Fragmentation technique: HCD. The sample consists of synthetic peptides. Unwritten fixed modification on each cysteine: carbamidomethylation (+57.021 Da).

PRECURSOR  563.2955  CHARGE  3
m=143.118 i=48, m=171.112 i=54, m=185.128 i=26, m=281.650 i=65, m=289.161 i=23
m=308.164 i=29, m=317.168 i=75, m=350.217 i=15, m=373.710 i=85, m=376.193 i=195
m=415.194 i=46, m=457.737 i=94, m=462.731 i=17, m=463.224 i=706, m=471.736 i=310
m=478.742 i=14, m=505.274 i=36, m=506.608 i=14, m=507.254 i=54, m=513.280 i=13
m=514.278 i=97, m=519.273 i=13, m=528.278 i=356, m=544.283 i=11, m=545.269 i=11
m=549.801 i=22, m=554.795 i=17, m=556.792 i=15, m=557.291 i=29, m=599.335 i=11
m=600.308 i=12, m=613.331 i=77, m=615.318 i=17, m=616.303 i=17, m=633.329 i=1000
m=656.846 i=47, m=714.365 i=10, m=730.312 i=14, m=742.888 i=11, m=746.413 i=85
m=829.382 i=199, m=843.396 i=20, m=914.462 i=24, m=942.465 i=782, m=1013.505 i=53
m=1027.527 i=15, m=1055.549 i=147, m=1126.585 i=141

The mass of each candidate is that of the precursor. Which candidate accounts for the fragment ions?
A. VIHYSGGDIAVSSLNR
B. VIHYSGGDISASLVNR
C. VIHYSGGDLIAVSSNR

C = VIHYSGGDLIAVSSNR. Matched b and y ions: 14 for A, 11 for B and 20 for C.

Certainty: 0.99
Peaks accounted for:
143.118 → int AV-CO
171.112 → int AV
185.128 → int IA
281.650 → y5++
289.161 → y2
308.164 → y6-H2O++
317.168 → y6++
350.217 → b3
373.710 → y7++
376.193 → y3
415.194 → b8++
462.731 → b9-H2O++
463.224 → y4
471.736 → b9++
513.280 → b4
519.273 → b10-H2O++
528.278 → b10++
544.283 → y5-H2O
545.269 → y5-NH3
554.795 → b11-H2O++
557.291 → precursor-H2O+++
600.308 → b5
613.331 → b12++
615.318 → y6-H2O
616.303 → y6-NH3
633.329 → y6
656.846 → b13++
746.413 → y7
829.382 → b8
942.465 → b9
1055.549 → b10
1126.585 → b11